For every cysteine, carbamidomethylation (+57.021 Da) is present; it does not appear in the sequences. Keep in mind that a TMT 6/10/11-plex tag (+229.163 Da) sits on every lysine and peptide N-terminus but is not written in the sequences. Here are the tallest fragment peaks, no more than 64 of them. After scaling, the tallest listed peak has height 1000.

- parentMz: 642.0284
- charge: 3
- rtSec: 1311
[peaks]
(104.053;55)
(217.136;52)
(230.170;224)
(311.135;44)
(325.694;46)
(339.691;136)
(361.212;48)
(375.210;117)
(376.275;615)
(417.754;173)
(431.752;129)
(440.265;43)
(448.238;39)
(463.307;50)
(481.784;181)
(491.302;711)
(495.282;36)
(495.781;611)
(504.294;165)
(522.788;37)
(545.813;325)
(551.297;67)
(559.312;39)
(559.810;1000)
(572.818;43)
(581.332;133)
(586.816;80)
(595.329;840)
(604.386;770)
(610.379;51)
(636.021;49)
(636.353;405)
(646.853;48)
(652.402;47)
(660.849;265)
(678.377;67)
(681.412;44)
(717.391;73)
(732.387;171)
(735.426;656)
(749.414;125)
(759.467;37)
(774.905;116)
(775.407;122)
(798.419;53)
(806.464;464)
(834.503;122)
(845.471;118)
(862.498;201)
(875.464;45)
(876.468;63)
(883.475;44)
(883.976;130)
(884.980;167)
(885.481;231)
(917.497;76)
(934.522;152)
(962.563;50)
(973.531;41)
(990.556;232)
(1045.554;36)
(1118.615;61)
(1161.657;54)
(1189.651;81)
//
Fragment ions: M immonium (104.05), tag ion (230.17), b3++ (339.69), b4++ (375.21), y1 (376.28), b5++ (431.75), y2 (491.30), b6++ (495.78), y7-H2O++ (522.79), b7-NH3++ (551.30), b7++ (559.81), b8-NH3++ (586.82), b8++ (595.33), y3 (604.39), parent-H2O+++ (636.02), parent-NH3+++ (636.35), b9++ (660.85), b3 (678.38), b10++ (717.39), b4-NH3 (732.39), y4 (735.43), b4 (749.41), b11++ (774.91), b11++ M+1 (775.41), y5 (806.46), a5 (834.50), b5-NH3 (845.47), b5 (862.50), y6-NH3 (917.50), y6 (934.52), a6 (962.56), b6-NH3 (973.53), b6 (990.56), y7-NH3 (1045.55), b7 (1118.62), a8 (1161.66), b8 (1189.65)
Putative peptide: RYEAIQQAMLDK (confidence 99%)
Modifications: only the fixed ones
Formula: C79[13C]8H144N20[15N]2O24S
Mass error: -1.0 ppm
Matched intensity: 79%
Backbone bonds with an ion: 9 of 11
Protein match: V-type proton ATPase catalytic subunit A (CTHT_0027860, G0S792)
Protein positions: 791-802
Protein's organism: Chaetomium thermophilum

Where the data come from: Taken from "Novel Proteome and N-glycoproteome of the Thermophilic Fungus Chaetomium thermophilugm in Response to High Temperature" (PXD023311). Origin (species): Thermochaetoides thermophila. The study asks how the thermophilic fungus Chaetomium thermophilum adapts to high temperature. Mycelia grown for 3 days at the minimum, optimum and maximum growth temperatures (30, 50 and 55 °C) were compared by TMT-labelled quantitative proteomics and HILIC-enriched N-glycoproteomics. The sample: strain: CGMCC 3.17990; material: mycelium; medium: CCM medium; time: 3 days growth; temperature: 30, 50 and 55 °C mixed in one TMT set; fraction: 10. Digestion: trypsin. For these measurements the instrument was Q Exactive Plus and fragmentation was done by HCD.